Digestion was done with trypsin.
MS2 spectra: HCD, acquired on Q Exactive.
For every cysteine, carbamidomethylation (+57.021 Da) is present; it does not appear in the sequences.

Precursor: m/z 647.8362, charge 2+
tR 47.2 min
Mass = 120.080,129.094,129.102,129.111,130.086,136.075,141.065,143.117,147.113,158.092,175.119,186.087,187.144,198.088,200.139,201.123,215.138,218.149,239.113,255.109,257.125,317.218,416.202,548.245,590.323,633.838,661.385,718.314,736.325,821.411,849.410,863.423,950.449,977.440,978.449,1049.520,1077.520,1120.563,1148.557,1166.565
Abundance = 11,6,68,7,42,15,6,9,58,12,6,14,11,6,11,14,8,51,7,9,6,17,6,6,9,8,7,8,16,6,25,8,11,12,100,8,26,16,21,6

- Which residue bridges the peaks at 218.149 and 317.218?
  The gap equals 99.069 and corresponds to valine (V), which has a residue mass of 99.068.

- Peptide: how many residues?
  The peptide has 11 residues.

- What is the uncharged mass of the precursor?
  Neutral mass: 1293.658 Da; formula: (m/z − 1.00728) × 2.

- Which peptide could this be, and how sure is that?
  #1 DRFETSLEVAK, probability 99%

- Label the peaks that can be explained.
    147.113 y(1)
  218.149 y(2)
  317.218 y(3)
  590.323 y(10) 2+
  548.245 b(4)
  736.325 b(6)
  849.410 b(7)
  978.449 b(8)
  1077.520 b(9)
  1148.557 b(10)
  129.102 y(1)-H2O
  130.086 y(1)-NH3
  200.139 y(2)-H2O
  201.123 y(2)-NH3
  255.109 b(2)-NH3
  718.314 b(6)-H2O
  416.202 b(7)-H2O 2+
  821.411 a(7)
  1049.520 a(9)
  1120.563 a(10)
  120.080 Imm-F

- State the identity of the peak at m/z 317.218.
  The signal at m/z 317.218 corresponds to y(3), namely the last 3 residues (VAK), charge 1+.